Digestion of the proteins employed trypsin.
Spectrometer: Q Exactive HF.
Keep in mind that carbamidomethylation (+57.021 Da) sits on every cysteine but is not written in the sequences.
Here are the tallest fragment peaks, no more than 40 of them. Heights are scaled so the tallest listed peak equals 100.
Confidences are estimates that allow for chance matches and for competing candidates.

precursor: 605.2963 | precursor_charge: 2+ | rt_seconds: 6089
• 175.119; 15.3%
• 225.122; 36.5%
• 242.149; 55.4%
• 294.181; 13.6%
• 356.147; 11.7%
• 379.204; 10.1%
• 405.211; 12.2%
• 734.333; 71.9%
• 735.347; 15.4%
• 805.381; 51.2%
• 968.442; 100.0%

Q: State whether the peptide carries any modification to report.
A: Nope.

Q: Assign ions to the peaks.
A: 175.119 (y1); 379.204 (y3); 805.381 (y7); 968.442 (y8); 242.149 (b2); 405.211 (b3); 225.122 (b2-NH3)

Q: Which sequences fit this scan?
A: LQYAPEEFGR [0.99]

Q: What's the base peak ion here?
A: m/z 968.442 is identified as y8, representing the last 8 residues (YAPEEFGR), charge 1+.